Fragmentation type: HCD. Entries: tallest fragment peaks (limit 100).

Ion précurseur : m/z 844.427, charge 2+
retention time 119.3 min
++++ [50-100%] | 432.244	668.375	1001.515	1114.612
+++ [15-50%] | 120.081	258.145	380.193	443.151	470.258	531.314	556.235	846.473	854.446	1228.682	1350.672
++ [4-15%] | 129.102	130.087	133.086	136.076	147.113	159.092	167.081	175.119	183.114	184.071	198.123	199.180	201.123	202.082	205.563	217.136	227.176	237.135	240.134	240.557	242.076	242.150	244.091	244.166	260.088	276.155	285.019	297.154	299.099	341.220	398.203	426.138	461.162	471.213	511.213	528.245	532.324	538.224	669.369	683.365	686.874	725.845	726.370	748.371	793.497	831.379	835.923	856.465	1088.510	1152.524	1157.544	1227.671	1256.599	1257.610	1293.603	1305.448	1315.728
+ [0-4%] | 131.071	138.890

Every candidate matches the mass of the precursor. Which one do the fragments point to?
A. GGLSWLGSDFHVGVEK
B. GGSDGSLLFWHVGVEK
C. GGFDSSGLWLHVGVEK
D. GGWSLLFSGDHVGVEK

B

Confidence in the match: 99%
Matched peaks: imm. F = 120.081; y1-H2O = 129.102; y1-NH3 = 130.087; y1 = 147.113; imm. W = 159.092; int. SL-H2O = 183.114; b3-H2O = 184.071; int. LL-CO = 199.180; int. SL = 201.123; b3 = 202.082; int. LL = 227.176; int. HV = 237.135; int. GSD-H2O = 242.076; y2-H2O = 258.145; int. GSD = 260.088; y2 = 276.155; b4-H2O = 299.099; y4 = 432.244; b6-H2O = 443.151; b6 = 461.162; int. FWH = 471.213; y5 = 531.314; b7-H2O = 556.235; y6 = 668.375; precursor-NH3++ = 835.923; y7 = 854.446; y8 = 1001.515; y9 = 1114.612; b11 = 1157.544; y10 = 1227.671; b12 = 1256.599; b12 isotope = 1257.610